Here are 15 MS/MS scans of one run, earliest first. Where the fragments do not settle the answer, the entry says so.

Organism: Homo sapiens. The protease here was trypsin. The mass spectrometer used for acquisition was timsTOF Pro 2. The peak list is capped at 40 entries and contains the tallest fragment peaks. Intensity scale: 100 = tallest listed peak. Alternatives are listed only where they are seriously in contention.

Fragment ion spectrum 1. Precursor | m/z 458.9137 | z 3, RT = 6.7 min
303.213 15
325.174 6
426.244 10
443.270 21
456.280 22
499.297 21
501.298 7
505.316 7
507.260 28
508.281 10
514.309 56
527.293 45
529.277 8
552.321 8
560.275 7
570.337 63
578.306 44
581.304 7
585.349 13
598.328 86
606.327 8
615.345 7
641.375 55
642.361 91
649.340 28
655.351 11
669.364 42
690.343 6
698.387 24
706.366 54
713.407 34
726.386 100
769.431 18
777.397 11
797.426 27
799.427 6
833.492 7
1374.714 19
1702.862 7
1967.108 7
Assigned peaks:
  726.386 b8
  642.361 y7-CH4SO
  598.328 b6
  570.337 a6
  514.309 y5-CH4SO
  706.366 y7
  527.293 b5
  578.306 y5
  669.364 b7
  713.407 y8-CH4SO
  649.340 y6
  797.426 b9
  698.387 a8
  443.270 y4-CH4SO
  499.297 a5
  1374.714 p
  769.431 a9
  303.213 y2
  777.397 y8
  581.304 b6-NH3
  325.174 y6++
Top hit: LRGEAAAGAAGM[Oxidation]KR (high)
Theoretical neutral mass: 1373.7198 Da
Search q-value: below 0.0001
From protein: Kinesin light chain 3 (KLC3, Q6P597)

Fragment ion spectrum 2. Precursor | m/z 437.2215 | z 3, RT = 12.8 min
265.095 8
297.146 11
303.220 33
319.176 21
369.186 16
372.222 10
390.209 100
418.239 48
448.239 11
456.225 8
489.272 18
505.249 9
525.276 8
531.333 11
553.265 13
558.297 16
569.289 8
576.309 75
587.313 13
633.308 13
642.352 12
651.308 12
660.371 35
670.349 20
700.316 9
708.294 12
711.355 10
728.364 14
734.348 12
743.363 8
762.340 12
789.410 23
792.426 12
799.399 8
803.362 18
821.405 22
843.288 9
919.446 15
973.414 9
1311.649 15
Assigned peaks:
  390.209 y4
  576.309 y6
  670.349 b7-CH4SO
  803.362 b8-H2O
  489.272 y5
  558.297 y6-H2O
  369.186 b4-H2O
  587.313 b6
  734.348 b7
Top hit: GNKSISM[Oxidation]SVAGSR (high)
Theoretical neutral mass: 1308.6456 Da
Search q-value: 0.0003
From protein: Keratin, type II cytoskeletal 4 (KRT4, P19013)

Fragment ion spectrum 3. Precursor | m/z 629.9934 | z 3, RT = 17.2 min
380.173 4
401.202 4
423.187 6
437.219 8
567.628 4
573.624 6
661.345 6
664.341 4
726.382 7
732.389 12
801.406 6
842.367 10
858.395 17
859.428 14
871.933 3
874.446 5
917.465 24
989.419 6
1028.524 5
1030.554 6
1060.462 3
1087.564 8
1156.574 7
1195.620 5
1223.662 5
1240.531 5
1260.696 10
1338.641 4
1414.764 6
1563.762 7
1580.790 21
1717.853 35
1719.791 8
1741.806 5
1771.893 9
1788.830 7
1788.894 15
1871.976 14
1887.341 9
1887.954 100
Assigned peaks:
  1887.954 p
  1717.853 y16
  917.465 y9
  1580.790 y15
  1788.894 y17
  859.428 y16++
  732.389 y7
  1771.893 y17-NH3
  437.219 b4
  1087.564 y11
  1563.762 y15-NH3
  726.382 y14++
  1156.574 b11
  661.345 y6
  801.406 b7
  1030.554 y10
  1028.524 b10
  401.202 b7++
  664.341 b6
Top hit: VAHEINHGIGQAGKEAEK (very high)
Theoretical neutral mass: 1886.9599 Da
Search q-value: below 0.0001
From protein: Suprabasin (SBSN, Q6UWP8)

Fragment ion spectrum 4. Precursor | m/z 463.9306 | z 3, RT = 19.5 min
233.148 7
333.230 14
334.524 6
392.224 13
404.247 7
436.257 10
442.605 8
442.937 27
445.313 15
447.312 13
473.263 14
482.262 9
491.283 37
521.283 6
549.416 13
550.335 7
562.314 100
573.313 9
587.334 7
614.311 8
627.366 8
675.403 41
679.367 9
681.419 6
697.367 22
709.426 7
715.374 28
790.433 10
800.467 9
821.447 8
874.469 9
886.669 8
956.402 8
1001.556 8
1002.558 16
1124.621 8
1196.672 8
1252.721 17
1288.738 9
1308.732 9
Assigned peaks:
  562.314 y5
  675.403 y6
  491.283 y4
  715.374 b6
  697.367 b6-H2O
  473.263 y4-H2O
  1001.556 y9
  404.247 y3
  334.524 y9+++
Top hit: M[Oxidation]IKPQTLASEKK (high)
Theoretical neutral mass: 1388.7697 Da
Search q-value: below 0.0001
From protein: Peroxiredoxin-like 2A (PRXL2A, Q9BRX8)

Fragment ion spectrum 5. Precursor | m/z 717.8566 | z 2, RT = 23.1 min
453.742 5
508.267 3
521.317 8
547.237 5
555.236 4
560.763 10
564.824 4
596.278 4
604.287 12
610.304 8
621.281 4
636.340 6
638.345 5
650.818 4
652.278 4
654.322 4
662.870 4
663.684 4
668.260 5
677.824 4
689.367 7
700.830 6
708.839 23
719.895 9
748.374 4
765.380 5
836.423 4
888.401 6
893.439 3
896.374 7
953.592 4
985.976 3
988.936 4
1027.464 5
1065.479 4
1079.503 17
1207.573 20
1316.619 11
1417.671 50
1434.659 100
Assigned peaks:
  708.839 p-H2O++
  1207.573 y10
  1079.503 y9
  604.287 y10++
  521.317 y4
  896.374 b8-H2O
  636.340 y5
  765.380 y6
  748.374 y6-NH3
  836.423 y7
Top hit: QVQNEAEDAKFR (very high)
Theoretical neutral mass: 1433.6899 Da
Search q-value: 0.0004
From protein: Isoform long of Serine protease inhibitor Kazal-type 5 (SPINK5, Q9NQ38-3)

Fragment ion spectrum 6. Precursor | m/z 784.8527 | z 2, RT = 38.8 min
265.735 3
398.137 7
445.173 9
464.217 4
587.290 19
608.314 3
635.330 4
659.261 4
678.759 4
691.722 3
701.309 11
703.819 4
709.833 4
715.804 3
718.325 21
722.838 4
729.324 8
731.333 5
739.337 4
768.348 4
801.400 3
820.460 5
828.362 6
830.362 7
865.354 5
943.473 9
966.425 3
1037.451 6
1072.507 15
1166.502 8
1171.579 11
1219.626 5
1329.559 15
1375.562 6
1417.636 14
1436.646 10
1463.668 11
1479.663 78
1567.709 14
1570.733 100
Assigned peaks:
  587.290 y5
  1072.507 y9
  1171.579 y10
  943.473 y8
  398.137 b3
  830.362 y7
  739.337 b6
Top hit: YSM[Oxidation]VELQDPNSNR (high)
Theoretical neutral mass: 1567.6937 Da
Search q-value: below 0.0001
From protein: Alpha-2-macroglobulin-like protein 1 (A2ML1, A8K2U0)

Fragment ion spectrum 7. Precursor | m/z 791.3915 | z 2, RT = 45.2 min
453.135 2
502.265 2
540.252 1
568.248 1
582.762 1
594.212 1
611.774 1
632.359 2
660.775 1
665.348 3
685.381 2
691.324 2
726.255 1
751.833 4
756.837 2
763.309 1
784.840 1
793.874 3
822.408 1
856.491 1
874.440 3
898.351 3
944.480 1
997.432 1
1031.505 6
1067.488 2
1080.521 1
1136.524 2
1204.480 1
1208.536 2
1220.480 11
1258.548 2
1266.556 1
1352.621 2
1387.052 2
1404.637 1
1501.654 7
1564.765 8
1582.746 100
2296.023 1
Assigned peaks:
  1352.621 y12
  502.265 b5
  1136.524 b10
  1080.521 y9
Top hit: KTGSQYDIQDAIDK (low)

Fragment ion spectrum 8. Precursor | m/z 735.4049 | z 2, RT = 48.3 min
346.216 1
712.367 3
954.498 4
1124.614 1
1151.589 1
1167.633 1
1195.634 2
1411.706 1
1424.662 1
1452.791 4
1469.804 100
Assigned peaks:
  1469.804 p
  954.498 b9
  712.367 b7
  1195.634 b12
  1124.614 b11
  1167.633 y11-H2O
Top hit: RAGLQADLEVAAQK (high)
Theoretical neutral mass: 1468.7998 Da
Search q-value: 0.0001
From protein: Envoplakin (EVPL, Q92817)

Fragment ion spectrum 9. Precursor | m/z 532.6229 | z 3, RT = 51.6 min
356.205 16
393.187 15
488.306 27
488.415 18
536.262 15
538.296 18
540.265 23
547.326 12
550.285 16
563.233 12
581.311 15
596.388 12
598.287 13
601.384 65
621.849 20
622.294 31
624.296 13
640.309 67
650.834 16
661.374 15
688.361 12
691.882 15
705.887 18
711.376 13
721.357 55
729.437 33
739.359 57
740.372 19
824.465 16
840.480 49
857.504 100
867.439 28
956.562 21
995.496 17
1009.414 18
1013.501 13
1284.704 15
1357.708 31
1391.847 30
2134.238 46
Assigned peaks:
  857.504 y7
  640.309 b6
  601.384 y5
  739.359 b7
  721.357 b7-H2O
  840.480 y7-NH3
  729.437 y6
  622.294 b6-H2O
  867.439 b8
  488.306 y4
  956.562 y8
  995.496 b9
  393.187 b4-H2O
  711.376 a7
Top hit: SVSHQTVQQLVLEK (high)
Theoretical neutral mass: 1594.8679 Da
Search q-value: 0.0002
From protein: Transforming acidic coiled-coil-containing protein 2 (TACC2, O95359)

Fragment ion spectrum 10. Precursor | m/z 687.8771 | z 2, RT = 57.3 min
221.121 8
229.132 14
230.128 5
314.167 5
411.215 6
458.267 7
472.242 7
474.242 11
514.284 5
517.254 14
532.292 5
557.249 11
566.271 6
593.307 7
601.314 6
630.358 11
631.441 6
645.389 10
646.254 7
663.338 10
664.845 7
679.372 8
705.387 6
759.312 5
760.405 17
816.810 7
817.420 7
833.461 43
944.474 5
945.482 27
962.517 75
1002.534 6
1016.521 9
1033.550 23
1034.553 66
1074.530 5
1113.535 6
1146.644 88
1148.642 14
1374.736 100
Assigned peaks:
  1374.736 p
  1146.644 y10
  962.517 y8
  833.461 y7
  945.482 y8-NH3
  1033.550 y9
  630.358 y11++
  645.389 y5
  1016.521 y9-NH3
  679.372 p-NH3++
  472.242 int TQEL
  314.167 int LAE
Top hit: DLLAESTQELKK (very high)
Theoretical neutral mass: 1373.7402 Da
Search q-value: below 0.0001
From protein: Ankyrin repeat domain-containing protein 35 (ANKRD35, Q8N283)

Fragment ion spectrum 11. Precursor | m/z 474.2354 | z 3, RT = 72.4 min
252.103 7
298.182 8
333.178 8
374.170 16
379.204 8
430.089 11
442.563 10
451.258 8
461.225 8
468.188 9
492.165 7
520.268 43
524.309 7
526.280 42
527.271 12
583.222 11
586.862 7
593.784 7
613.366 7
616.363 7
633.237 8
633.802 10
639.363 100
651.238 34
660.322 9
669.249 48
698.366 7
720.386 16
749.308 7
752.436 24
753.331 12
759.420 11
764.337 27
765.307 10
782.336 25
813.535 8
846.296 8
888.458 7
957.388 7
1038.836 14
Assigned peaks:
  639.363 y5
  669.249 b6
  526.280 y4
  651.238 b6-H2O
  764.337 b7-H2O
  782.336 b7
  752.436 y6
  765.307 b7-NH3
  633.802 y11-NH3++
  468.188 b4
  379.204 y3
  252.103 b2
Top hit: HNESNSILFFGR (high)
Theoretical neutral mass: 1419.6895 Da
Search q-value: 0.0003
From protein: Serpin B13 (SERPINB13, Q9UIV8)

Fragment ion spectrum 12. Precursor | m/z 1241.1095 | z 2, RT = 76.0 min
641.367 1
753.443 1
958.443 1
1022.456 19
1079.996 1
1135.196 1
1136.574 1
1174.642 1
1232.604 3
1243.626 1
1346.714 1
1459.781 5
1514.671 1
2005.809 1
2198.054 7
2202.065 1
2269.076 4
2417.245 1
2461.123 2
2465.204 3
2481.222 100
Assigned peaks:
  2481.222 p
  1022.456 y9
  2198.054 y20
  1459.781 b14
  2269.076 y21
  1232.604 p-NH3++
  1346.714 b13
  753.443 b8
Top hit: VLAPASTLQSSYQIPTENSM[Oxidation]TAR (low)

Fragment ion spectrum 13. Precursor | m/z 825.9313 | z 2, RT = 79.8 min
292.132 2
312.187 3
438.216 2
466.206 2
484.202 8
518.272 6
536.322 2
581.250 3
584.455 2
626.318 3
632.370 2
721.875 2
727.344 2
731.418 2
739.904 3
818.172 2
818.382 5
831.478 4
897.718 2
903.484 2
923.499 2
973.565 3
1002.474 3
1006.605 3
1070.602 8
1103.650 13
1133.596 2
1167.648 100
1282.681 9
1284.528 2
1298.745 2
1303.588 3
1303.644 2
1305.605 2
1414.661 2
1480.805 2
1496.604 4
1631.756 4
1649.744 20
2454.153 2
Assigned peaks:
  1167.648 y11
  1103.650 y11-CH4SO
  1282.681 y12
  484.202 b5
  1070.602 y10
  518.272 y4
  831.478 y7
  1006.605 y10-CH4SO
  739.904 y14++
  1002.474 b11-H2O
  581.250 b6
  973.565 y9
  1133.596 b12
Top hit: DGPVDPPAATVLPM[Oxidation]VR (high)
Theoretical neutral mass: 1649.8447 Da
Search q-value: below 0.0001
From protein: Beta/gamma crystallin domain-containing protein 2 (CRYBG2, Q8N1P7)

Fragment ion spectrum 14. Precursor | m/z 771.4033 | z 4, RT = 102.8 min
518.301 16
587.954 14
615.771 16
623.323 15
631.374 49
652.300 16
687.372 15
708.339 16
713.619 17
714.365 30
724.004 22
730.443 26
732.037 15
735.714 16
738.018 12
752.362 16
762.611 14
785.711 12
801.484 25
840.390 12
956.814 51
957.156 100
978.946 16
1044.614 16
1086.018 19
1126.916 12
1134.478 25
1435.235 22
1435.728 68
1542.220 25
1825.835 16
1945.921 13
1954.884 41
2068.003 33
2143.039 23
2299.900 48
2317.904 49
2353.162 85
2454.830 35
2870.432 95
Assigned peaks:
  957.156 y25+++ isotope
  2353.162 b20
  956.814 y25+++
  631.374 y6
  730.443 y7
  801.484 y8
  518.301 y5
Top hit: LTPAQYDRYVNKDM[Oxidation]SIQELAVLVSGQK (low)

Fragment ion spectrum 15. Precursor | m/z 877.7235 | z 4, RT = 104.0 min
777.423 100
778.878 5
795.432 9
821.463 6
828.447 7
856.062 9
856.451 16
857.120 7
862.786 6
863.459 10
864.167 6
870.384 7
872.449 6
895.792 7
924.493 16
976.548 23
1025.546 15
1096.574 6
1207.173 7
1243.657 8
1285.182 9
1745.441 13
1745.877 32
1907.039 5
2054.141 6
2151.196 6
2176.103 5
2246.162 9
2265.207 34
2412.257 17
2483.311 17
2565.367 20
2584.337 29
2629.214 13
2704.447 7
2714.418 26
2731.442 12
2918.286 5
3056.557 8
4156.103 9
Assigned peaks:
  777.423 y7
  2265.207 b21
  2584.337 b24
  2714.418 b25-NH3
  976.548 b18++
  2412.257 b22
  2483.311 b23
  924.493 y8
  1025.546 y9
  2731.442 b25
  3056.557 b29-NH3
  1243.657 y11
  828.447 b23+++
  1096.574 y10
  778.878 y14++
Top hit: LKDEVLKETVSQRPGATVPTDFATFPSSAFLR (low)